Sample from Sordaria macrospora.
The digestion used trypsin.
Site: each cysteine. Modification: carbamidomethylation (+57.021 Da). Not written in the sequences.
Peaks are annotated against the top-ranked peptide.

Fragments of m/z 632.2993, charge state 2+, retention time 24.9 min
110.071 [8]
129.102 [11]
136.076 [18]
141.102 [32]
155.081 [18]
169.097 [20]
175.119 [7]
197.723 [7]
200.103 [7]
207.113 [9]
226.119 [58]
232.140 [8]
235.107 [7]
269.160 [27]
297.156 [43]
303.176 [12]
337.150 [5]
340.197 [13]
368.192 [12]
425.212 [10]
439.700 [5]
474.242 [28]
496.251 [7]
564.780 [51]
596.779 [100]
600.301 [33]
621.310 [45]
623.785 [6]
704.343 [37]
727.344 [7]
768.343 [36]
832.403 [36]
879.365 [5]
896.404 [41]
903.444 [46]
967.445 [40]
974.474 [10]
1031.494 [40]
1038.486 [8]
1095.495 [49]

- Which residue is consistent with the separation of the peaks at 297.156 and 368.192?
  The gap equals 71.036 and corresponds to alanine (A), which has a residue mass of 71.037.

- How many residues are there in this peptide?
  It contains 13 residues.

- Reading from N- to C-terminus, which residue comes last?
  Residue: arginine (R).

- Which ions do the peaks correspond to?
  141.10 (a_2) | 155.08 (internal PG) | 169.10 (b_2) | 175.12 (y_1) | 200.10 (internal AQ) | 226.12 (b_3) | 232.14 (y_2) | 269.16 (a_4) | 297.16 (b_4) | 303.18 (y_3) | 340.20 (a_5) | 368.19 (b_5) | 425.21 (internal PGAAQ) | 474.24 (y_5) | 496.25 (b_6) | 564.78 (y_12-CH4SO++) | 596.78 (y_12++) | 600.30 (prec-CH4SO++) | 621.31 (y_6) | 623.79 (prec-NH3++) | 704.34 (y_7-CH4SO) | 768.34 (y_7) | 832.40 (y_8-CH4SO) | 896.40 (y_8) | 903.44 (y_9-CH4SO) | 967.45 (y_9) | 974.47 (y_10-CH4SO) | 1038.49 (y_10) | 1095.50 (y_11)

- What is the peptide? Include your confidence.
  APGAAQM[+15.9949]FGNAGR
Est. probability: 0.99
Alternatives: none in contention

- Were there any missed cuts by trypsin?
  It has none.

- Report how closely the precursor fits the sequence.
  Referenced to the computed m/z of 632.2986, the error is +1.1 ppm.

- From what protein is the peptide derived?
  propanoyl-CoA C-acyltransferase (SMACR_08249, A0A8S8ZMG0), residues 148 to 160.